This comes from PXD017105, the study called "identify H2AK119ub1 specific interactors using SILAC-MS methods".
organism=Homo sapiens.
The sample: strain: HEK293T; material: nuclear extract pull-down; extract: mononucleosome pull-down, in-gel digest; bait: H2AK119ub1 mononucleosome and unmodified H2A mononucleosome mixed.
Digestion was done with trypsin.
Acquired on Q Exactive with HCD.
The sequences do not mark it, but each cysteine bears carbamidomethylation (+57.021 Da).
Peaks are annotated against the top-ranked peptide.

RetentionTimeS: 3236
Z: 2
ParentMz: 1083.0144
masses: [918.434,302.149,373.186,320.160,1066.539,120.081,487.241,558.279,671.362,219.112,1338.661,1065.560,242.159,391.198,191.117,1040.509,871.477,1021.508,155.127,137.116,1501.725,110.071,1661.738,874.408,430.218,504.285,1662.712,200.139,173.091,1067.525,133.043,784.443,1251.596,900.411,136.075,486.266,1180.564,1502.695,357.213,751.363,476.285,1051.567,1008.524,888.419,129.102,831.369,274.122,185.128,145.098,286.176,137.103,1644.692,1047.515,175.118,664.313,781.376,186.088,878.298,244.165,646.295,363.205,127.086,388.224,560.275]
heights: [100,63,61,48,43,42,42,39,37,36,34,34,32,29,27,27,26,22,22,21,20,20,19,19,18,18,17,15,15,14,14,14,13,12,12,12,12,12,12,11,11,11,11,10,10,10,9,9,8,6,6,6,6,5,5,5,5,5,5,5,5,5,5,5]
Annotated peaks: y1+ +K[Label:13C(6)15N(2)] (155.13), y2+ +S (242.16), y4+ +GM (430.22), y5+ +G (487.24), y6+ +A (558.28), y7+ +L (671.36), y8+ +I (784.44), y9+ +S (871.48), y10+ +H (1008.52), y11+ +G (1065.56), y12+ +D (1180.56), y14+ +SA (1338.66), y15+ +Y (1501.73), y15++ (751.36), y16+ +C (1661.74), y16++ (831.37), y20++ (1047.52), b2+ +AF (219.11), b3+ +T (320.16), b4+ +A (391.20), b5+ +L (504.29), b6+ +C (664.31), y1-H2O+ (137.12), y16-NH3+ (1644.69), b3-H2O+ (302.15), b4-H2O+ (373.19), b5-H2O+ (486.27), b6-H2O+ (646.30), a2+ (191.12), a4+ (363.21), a5+ (476.29), int TA-CO (145.10), int TA (173.09), int AL (185.13), int AGG (186.09), int LC (274.12), int TAL (286.18), imm H (110.07), imm F (120.08), imm C(cam) (133.04), imm Y (136.08)
Candidate: AFTALCYSADGHSILAGGMSK[Label:13C(6)15N(2)]
How sure: very high
Modifications: a heavy SILAC label on K21
Elemental formula: C87[13C]6H145N23[15N]2O30S2
Mass error: -1.4 ppm
Bonds covered: 18 of 20
From protein: Periodic tryptophan protein 2 homolog (PWP2, Q15269)
Position in protein: 607-627
Taxon: Homo sapiens
Neutral mass: 2164.014 Da
Order taken from the database: S8-A9, G18-M19